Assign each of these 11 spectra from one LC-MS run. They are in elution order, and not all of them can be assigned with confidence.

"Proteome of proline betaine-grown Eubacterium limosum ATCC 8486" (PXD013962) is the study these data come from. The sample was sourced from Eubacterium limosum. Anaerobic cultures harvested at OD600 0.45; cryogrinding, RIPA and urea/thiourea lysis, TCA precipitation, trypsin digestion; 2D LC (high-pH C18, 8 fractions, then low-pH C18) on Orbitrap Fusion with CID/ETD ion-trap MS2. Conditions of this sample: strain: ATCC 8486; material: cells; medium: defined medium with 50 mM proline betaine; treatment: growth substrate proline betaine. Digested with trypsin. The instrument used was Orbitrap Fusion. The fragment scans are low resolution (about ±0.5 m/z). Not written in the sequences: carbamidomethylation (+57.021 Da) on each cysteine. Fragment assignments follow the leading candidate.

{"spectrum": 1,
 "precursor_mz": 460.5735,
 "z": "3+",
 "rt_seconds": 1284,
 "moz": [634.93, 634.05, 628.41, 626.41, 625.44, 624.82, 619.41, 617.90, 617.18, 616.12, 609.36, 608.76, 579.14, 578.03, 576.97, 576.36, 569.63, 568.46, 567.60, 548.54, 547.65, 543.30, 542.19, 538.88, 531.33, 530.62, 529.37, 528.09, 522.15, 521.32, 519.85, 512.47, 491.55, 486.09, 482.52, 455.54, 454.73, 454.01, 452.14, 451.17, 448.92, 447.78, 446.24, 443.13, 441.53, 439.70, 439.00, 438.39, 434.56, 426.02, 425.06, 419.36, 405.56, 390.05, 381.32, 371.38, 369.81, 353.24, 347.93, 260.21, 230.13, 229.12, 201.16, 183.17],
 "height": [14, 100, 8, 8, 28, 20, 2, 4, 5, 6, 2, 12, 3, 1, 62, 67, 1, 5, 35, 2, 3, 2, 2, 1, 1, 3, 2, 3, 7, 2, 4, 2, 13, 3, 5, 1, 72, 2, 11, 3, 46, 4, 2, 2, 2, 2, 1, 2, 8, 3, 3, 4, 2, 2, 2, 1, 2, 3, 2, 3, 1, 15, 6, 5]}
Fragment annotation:
ion	m/z
a2	201.16
b2	229.12
precursor-H2O^3+	454.73
y8^2+	491.55
y10^2+	576.36
b11-NH3^2+ or b11-H2O^2+	608.76
y11-H2O^2+	624.82
y11^2+	634.05
Match: IN(deam)GLNEHFAVHK
Probability correct: 98%
Taxon: Eubacterium limosum; Neutral mass: 1378.699 Da; Order not fixed by the main ion series: G3-L4, N5-K12

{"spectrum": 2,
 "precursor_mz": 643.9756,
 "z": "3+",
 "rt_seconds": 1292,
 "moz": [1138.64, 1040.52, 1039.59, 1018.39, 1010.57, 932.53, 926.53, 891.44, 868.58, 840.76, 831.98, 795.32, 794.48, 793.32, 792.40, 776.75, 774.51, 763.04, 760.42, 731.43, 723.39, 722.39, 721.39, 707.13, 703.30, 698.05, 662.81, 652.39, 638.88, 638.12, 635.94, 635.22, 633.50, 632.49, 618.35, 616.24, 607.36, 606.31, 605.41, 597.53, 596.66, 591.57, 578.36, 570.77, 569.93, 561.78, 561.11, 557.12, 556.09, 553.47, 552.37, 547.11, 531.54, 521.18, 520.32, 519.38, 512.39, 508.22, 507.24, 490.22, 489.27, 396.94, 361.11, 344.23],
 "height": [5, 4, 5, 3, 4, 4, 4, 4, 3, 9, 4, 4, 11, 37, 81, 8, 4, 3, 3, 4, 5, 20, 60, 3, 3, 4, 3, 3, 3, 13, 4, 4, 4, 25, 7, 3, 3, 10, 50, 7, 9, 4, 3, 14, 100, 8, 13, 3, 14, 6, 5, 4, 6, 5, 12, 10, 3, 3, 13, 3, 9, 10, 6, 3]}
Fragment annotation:
ion	m/z
y7^2+	396.94
b4-H2O	489.27
b4	507.24
b4 13C	508.22
y4	519.38
b9^2+	520.32
b10^2+	569.93
b11-H2O^2+ or b11-NH3^2+	596.66
b11^2+	605.41
y5	606.31
y5 13C	607.36
precursor-H2O^3+	638.12
b12^2+	662.81
y6	721.39
y6 13C	722.39
y7	792.40
y7 13C	793.32
y15^2+	840.76
b7	868.58
y8	891.44
b9	1039.59
b10	1138.64
Match: YSQKPTYGNVAN(deam)SMNVR
Probability correct: 95%
Taxon: Eubacterium limosum; Neutral mass: 1928.905 Da; Order not fixed by the main ion series: Y1-S2, Q3-K4, P5-Y7, G8-N9, M14-R17

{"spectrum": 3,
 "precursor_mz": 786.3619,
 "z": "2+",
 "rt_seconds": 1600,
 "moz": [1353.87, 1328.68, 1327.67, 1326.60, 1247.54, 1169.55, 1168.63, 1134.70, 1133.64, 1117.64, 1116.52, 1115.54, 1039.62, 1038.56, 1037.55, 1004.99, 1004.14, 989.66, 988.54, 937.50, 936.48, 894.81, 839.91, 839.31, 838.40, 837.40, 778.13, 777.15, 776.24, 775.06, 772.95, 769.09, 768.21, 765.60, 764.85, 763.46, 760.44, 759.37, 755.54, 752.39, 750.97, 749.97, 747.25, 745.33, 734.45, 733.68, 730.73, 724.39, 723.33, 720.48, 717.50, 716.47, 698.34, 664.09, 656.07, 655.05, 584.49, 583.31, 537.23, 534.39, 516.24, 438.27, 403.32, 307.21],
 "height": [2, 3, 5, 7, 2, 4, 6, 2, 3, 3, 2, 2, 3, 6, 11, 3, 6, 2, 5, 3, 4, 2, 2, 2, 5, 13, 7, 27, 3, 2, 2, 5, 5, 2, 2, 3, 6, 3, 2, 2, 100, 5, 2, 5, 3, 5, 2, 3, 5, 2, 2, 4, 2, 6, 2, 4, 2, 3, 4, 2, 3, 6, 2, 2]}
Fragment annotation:
ion	m/z
y2	307.21
y3	438.27
b5-H2O	516.24
y4	537.23
b7-H2O	716.47
b7-H2O 13C	717.50
y13^2+	720.48
y6	723.33
y6 13C	724.39
precursor-H2O^2+	777.15
y7	837.40
y7 13C	838.40
y8	936.48
y8 13C	937.50
y9	1037.55
y9 13C	1038.56
b11-H2O	1115.54
b11	1133.64
b11 13C	1134.70
y10	1168.63
y10 13C	1169.55
b12-NH3	1247.54
y12	1326.60
y12 13C	1327.67
Match: MIGTMTVNGEVMCK isolated at M+1
Probability correct: 99%
Taxon: Eubacterium limosum; Neutral mass: 1570.709 Da (M+1 peak); Order not fixed by the main ion series: G3-T4, G9-E10, C13-K14

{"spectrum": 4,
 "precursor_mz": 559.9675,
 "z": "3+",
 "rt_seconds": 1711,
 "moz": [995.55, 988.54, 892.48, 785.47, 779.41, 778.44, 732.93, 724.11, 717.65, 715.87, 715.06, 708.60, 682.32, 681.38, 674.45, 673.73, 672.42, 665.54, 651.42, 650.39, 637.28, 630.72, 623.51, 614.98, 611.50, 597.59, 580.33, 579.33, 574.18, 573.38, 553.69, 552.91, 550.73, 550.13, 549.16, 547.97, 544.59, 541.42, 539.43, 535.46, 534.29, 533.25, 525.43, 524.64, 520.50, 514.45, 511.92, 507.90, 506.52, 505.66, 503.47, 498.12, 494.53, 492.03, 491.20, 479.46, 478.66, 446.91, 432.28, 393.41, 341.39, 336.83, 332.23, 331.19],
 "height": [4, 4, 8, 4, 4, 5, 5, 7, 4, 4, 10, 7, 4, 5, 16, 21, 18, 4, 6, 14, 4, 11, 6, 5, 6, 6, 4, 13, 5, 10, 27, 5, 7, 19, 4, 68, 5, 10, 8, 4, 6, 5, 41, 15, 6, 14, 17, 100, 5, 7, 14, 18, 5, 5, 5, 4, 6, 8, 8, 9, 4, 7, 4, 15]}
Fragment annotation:
ion	m/z
y3	331.19
b7^2+	393.41
y4	432.28
y9^2+	446.91
y10^2+	503.47
b10^2+	514.45
b11^2+	550.13
y11^2+	552.91
precursor-H2O^3+	553.69
b5	573.38
y5	579.33
y5 13C	580.33
y6	650.39
y6 13C	651.42
b6	672.42
y13^2+ or b13^2+	673.73
y14-H2O^2+	715.06
y14^2+	724.11
y8	778.44
b7	785.47
y9	892.48
Match: TETQIVINGAAFTSPK isolated at M+1
Probability correct: 99%
Taxon: Eubacterium limosum; Neutral mass: 1676.881 Da (M+1 peak); Order not fixed by the main ion series: T1-E2, T3-I5, G9-A10, S14-K16

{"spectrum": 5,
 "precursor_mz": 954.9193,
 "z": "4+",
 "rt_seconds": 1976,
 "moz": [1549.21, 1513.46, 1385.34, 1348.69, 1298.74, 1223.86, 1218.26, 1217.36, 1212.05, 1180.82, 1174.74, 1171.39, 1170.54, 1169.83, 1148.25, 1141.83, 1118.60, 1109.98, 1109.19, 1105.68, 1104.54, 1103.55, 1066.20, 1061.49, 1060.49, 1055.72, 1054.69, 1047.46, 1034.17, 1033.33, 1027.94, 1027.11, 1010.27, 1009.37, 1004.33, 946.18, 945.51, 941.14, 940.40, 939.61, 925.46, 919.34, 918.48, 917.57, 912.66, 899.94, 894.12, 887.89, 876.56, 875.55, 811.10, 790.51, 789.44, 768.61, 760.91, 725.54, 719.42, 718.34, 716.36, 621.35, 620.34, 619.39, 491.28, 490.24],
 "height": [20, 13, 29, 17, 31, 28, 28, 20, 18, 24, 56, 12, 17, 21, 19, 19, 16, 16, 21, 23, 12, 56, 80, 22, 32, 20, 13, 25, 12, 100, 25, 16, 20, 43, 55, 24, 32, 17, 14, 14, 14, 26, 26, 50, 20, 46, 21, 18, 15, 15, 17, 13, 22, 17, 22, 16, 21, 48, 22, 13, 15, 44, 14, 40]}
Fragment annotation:
ion	m/z
y4	490.24
y4 13C	491.28
y5	619.39
y5 13C	620.34
y6	718.34
y6 13C	719.42
y7	789.44
y7 13C	790.51
b14^2+	811.10
b15^2+	875.55
b17^2+	1004.33
y27^3+	1027.94
y18^2+	1033.33
y9	1047.46
b18^2+	1054.69
y28^3+	1066.20
y10	1118.60
y20^2+	1148.25
b20^2+	1169.83
b23^2+	1348.69
b26^2+	1513.46
Match: M(ox)EQNVDETVKEEATEEQTTEEQTAEEAVEDVEK isolated at M+3
Probability correct: 45%
Runners-up: M(ox)EQN(deam)VDETVKEEATEEQTTEEQTAEEAVEDVEK isolated at M+2 (40%); M(ox)EQ(deam)NVDETVKEEATEEQTTEEQTAEEAVEDVEK isolated at M+2 (10%)
A deamidated peptide is hard to tell from a heavier isotope of the unmodified one.
Taxon: Eubacterium limosum; Neutral mass: 3815.648 Da (M+3 peak)

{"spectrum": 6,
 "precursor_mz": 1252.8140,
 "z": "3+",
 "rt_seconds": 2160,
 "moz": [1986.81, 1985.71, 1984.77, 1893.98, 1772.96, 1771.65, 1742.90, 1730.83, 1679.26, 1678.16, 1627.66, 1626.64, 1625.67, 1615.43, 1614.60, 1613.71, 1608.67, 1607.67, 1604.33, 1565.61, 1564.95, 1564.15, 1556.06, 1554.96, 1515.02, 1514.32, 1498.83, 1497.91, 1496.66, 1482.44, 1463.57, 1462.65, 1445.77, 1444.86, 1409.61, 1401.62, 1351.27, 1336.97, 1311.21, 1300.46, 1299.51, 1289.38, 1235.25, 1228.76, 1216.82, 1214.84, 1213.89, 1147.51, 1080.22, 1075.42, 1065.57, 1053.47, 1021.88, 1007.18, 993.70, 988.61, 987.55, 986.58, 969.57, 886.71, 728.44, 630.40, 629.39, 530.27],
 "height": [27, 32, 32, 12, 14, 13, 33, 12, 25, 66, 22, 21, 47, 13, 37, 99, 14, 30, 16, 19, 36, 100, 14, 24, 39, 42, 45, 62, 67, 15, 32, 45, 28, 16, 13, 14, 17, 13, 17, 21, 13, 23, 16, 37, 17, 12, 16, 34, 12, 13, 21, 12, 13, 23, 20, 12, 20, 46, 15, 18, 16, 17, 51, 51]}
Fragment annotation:
ion	m/z
y4	530.27
y5	629.39
y5 13C	630.40
y6	728.44
y8-NH3	969.57
y8	986.58
y8 13C	987.55
b16^2+	993.70
y17^2+	1065.57
b19^2+	1213.89
y19^2+	1228.76
b11	1300.46
y24-H2O^2+ or b24^2+	1514.32
b25^2+	1564.15
y13	1607.67
y13 13C	1608.67
b26^2+	1613.71
b27^2+	1678.16
b28^2+	1742.90
Match: VFGM(ox)EMDDDDQ(deam)YYDDEYYDDEVEEVVEEPR isolated at M+1
Probability correct: 90%
Taxon: Eubacterium limosum; Neutral mass: 3755.420 Da (M+1 peak); Order not fixed by the main ion series: V1-Q11, D14-E16, Y18-D19, D20-V22, P29-R30

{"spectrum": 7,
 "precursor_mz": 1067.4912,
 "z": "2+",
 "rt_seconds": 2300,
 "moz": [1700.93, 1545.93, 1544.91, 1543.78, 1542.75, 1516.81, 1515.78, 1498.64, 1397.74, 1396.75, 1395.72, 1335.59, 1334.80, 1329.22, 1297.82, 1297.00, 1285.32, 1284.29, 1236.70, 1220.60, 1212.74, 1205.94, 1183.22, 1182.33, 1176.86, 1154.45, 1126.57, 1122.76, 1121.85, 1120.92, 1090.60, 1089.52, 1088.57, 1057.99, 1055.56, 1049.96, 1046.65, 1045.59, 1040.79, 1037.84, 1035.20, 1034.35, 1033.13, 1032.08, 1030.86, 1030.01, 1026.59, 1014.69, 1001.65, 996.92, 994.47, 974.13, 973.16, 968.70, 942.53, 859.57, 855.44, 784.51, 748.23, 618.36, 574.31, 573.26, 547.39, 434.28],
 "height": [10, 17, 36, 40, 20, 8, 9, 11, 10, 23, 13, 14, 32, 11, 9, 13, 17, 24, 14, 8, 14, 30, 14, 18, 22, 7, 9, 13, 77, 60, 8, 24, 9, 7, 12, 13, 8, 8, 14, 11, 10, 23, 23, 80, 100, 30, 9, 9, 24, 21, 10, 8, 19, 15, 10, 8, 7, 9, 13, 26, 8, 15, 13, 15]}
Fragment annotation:
ion	m/z
y4	434.28
y5	547.39
b5-H2O	573.26
y6	618.36
y8	859.57
b8	1045.59
y10	1089.52
y10 13C	1090.60
y11	1236.70
y12	1396.75
y12 13C	1397.74
b12-H2O	1498.64
y13	1543.78
y13 13C	1544.91
b14	1700.93
Match: EFTNVFCFN(deam)DQIALGAMR
Probability correct: 95%
Neutral mass: 2132.968 Da; Order not fixed by the main ion series: E1-V5, N9-D10, Q11-I12, G15-R18

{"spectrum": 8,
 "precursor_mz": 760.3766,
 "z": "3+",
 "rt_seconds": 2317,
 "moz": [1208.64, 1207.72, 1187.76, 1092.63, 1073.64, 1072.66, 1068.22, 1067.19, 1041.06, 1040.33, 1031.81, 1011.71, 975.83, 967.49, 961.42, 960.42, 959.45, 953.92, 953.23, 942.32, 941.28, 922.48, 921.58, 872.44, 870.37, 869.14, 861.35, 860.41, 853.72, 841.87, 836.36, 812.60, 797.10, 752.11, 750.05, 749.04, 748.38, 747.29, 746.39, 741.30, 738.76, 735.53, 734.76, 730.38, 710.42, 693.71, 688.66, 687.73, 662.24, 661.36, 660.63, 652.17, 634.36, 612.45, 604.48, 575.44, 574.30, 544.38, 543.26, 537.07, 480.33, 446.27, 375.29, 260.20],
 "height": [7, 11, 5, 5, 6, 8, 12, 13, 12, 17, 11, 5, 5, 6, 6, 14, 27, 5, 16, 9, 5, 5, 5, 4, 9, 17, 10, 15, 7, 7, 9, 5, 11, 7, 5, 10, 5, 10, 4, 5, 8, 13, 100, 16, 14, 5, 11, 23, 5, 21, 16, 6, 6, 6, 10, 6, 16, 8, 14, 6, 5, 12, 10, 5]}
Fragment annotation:
ion	m/z
y2	260.20
y3	375.29
y4	446.27
b5	543.26
y5	574.30
y5 13C	575.44
y11^2+	604.48
y13^2+	710.42
y14^2+	746.39
b15^2+	797.10
b8	860.41
b8 13C	861.35
y16^2+	869.14
y8	921.58
b18^2+	953.23
b9	959.45
b9 13C	960.42
y19^2+	1040.33
b20^2+	1067.19
b10	1072.66
b10 13C	1073.64
y10	1092.63
y11	1207.72
y11 13C	1208.64
Match: SLQDVDMAVIN(deam)GNYALQADLK
Probability correct: 95%
Neutral mass: 2278.108 Da; Order not fixed by the main ion series: S1-L2, Q3-V5, D6-M7, G12-N13, Y14-A15

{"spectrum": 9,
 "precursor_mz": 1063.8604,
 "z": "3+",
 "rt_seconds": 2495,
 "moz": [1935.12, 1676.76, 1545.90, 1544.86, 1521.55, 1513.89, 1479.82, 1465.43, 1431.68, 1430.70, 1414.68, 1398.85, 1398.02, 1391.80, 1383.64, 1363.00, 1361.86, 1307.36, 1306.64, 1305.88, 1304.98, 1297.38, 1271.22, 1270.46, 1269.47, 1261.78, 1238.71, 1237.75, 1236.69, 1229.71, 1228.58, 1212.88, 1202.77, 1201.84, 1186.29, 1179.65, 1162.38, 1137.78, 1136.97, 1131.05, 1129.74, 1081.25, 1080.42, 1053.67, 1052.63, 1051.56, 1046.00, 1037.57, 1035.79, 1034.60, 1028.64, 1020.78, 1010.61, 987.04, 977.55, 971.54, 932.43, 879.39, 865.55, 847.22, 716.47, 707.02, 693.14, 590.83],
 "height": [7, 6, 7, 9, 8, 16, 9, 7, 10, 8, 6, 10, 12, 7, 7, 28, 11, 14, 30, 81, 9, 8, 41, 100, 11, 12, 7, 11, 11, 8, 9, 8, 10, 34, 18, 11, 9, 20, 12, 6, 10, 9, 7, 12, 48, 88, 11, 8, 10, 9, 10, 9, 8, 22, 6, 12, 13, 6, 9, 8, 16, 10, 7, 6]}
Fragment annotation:
ion	m/z
y10^2+	590.83
y12^2+	693.14
y22^3+ or b23^3+	847.22
y15^2+	879.39
y25^3+	932.43
b9-H2O	1010.61
b9	1028.64
y9-H2O	1034.60
y19^2+	1080.42
y20^2+	1136.97
y21^2+	1201.84
b11	1228.58
b11 13C	1229.71
y22^2+	1270.46
y23^2+	1305.88
y25^2+	1398.02
b13	1430.70
y13	1513.89
Match: ETYALAHELAEMALMEFGKPFGTQN(deam)FLK isolated at M+2
Probability correct: 70%
Runners-up: ETYALAHELAEMALMEFGKPFGTQ(deam)NFLK isolated at M+2 (15%)
Neutral mass: 3188.559 Da (M+2 peak)

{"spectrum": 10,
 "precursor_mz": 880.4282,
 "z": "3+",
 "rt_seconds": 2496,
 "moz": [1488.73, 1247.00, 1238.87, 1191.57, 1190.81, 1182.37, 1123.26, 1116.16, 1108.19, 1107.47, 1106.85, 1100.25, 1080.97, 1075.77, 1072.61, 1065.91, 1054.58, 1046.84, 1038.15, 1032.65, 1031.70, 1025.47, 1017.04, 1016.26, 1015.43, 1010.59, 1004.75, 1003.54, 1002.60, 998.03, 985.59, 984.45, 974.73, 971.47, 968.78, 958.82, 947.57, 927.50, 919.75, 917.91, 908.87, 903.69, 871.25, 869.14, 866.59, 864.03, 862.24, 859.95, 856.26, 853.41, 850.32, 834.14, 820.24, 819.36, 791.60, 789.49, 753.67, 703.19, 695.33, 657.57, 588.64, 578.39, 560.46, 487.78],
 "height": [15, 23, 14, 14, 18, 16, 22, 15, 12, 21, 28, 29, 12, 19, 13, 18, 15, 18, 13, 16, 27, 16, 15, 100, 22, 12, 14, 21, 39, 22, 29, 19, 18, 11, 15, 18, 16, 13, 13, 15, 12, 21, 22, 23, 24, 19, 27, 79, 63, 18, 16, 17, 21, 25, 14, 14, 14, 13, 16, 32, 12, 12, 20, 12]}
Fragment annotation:
ion	m/z
y5	560.46
b7-NH3	789.49
b15-H2O^2+ or y15-H2O^2+	859.95
y15^2+ or b15^2+	869.14
y8	903.69
y16^2+	917.91
y17^2+	974.73
b9-NH3	985.59
b9	1002.60
b9 13C	1003.54
b18-H2O^2+	1031.70
b21^2+	1190.81
Match: MN(deam)GQIFNPVPFEITM(ox)ETLNDALK
Probability correct: 35%
Neutral mass: 2638.263 Da

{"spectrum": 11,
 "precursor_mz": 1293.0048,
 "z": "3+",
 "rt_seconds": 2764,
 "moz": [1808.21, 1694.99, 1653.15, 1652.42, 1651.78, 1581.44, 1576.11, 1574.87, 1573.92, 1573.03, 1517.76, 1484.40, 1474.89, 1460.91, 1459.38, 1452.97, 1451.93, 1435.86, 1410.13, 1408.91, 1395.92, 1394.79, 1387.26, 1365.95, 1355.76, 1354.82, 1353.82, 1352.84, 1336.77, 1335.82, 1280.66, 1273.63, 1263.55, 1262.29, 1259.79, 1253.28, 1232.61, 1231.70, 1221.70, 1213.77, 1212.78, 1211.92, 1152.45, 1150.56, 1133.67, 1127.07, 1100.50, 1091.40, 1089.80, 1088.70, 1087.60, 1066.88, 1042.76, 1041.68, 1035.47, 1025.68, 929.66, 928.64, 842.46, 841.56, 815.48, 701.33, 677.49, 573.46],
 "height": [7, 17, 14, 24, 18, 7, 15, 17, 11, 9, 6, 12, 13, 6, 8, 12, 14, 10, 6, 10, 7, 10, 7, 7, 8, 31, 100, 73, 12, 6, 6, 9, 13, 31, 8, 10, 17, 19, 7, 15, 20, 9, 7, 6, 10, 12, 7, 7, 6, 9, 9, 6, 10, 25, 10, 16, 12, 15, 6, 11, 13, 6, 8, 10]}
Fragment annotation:
ion	m/z
y5	573.46
y6	701.33
y7	815.48
b9	841.56
b9 13C	842.46
y8	928.64
y9	1041.68
y9 13C	1042.76
b11	1087.60
y20^2+	1152.45
b23^2+	1212.78
b24-H2O^2+	1253.28
b24^2+	1262.29
b13-H2O	1273.63
y12-NH3	1335.82
y12	1352.84
y25^2+	1394.79
b27-H2O^2+	1408.91
y13	1451.93
y13 13C	1452.97
y27^2+	1517.76
b31^2+	1651.78
Match: IIAAGACAIDMGFPAITETYIN(deam)EVPTLLLNQPDLTK isolated at M+2
Probability correct: 50%
Runners-up: IIAAGACAIDMGFPAITETYINEVPTLLLNQPDLTK isolated at M+3 (25%); IIAAGACAIDMGFPAITETYINEVPTLLLN(deam)QPDLTK isolated at M+2 (10%)
A deamidated peptide is hard to tell from a heavier isotope of the unmodified one.
Neutral mass: 3875.993 Da (M+2 peak)